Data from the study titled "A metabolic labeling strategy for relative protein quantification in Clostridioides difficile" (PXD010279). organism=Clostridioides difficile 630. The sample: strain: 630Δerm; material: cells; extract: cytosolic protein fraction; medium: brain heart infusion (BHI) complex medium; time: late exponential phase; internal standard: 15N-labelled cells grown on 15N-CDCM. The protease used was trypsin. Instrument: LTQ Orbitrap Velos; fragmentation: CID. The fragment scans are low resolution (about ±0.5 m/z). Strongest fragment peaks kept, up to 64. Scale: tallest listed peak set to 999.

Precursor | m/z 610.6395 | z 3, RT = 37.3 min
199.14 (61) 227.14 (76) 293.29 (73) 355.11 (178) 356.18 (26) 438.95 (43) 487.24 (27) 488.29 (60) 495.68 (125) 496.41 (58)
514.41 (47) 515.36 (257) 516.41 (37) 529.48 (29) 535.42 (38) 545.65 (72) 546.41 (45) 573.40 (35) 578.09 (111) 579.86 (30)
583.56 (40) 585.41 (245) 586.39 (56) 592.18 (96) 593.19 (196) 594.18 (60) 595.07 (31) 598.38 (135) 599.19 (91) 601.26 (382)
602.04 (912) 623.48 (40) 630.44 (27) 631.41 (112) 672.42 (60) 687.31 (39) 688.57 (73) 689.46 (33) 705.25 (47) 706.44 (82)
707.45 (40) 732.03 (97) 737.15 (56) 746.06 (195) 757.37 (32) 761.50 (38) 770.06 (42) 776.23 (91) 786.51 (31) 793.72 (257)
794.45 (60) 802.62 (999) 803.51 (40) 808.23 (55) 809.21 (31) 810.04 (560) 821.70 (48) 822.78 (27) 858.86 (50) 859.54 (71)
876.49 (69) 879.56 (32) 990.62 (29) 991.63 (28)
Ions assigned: [(488.29, "y4+"), (585.41, "y5+ +P"), (672.42, "y6+ +S"), (786.51, "y7+ +N"), (631.41, "y11++"), (746.06, "y13++ +ND"), (802.62, "y14++ +I"), (227.14, "b2+ +II"), (579.86, "b10++"), (199.14, "a2+"), (776.23, "b14-H2O++ or b14-NH3++"), (586.39, "y5+ M+1")]
Suggested sequence: IIINDKDMTNSPPESR (confidence 99%)
Mods: none; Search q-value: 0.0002; Precursor neutral mass: 1828.897 Da; Residues the ladder does not order: N4-D5, K6-T9, P13-R16